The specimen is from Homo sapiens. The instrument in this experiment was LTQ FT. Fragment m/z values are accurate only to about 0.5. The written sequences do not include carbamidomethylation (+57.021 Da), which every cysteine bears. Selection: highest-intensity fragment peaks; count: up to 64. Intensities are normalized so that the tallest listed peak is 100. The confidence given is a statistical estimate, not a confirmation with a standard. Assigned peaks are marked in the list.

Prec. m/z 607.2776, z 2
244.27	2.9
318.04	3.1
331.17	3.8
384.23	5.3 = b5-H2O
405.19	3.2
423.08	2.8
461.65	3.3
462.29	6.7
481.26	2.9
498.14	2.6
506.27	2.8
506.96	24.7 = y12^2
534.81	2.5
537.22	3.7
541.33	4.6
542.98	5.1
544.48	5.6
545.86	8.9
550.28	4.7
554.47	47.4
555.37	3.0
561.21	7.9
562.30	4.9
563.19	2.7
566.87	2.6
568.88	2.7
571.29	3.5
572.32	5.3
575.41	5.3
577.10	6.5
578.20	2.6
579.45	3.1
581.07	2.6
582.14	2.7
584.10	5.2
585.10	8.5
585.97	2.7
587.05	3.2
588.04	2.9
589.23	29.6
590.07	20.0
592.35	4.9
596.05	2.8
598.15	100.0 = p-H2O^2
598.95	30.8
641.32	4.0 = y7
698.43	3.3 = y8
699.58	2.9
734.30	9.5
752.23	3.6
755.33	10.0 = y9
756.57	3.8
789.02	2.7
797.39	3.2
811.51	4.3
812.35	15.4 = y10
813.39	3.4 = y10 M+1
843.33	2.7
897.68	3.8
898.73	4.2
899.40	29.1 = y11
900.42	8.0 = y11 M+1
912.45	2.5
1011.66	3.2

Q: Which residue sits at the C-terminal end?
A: K = lysine.

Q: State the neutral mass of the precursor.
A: Applying (m/z − 1.00728) × 2 yields 1212.541 Da.

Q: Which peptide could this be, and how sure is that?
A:
#1 GGSISGGGYGSGGGK[+15.9949]: 99%

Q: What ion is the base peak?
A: Identity of m/z 598.15: p-H2O^2 - the whole peptide after loss of water.

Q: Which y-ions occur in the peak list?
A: y7, y8, y9, y10, y11 and y12.